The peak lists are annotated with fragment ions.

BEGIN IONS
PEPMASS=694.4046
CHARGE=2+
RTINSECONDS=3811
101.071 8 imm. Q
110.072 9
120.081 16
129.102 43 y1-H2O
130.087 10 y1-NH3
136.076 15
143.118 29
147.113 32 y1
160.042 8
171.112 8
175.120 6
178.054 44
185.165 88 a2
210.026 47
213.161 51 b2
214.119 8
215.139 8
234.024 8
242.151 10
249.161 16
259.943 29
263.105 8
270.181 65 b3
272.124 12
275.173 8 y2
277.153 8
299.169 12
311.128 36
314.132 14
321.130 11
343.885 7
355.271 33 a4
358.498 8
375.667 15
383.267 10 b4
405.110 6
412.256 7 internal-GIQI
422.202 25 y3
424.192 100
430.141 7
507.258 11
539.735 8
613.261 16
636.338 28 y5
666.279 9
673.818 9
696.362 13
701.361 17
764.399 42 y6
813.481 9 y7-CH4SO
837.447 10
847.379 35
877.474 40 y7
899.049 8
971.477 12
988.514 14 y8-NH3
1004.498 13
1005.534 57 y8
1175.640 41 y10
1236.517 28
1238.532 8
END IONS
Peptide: LVGIQIQTLM[+15.9949]QK (near certain)
PTMs: oxidation on M10
Molecular formula: C61H110N16O18S
Mass error: +3.0 ppm
Share of listed intensity explained: 47%
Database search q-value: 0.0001

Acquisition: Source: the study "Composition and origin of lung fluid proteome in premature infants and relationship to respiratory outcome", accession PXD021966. The sample analysed here came from Homo sapiens. Sample conditions: material: tracheal aspirate; clinical group: intubated premature infant with lung injury. Digestion enzyme: trypsin. Data were collected with HCD fragmentation on Q Exactive.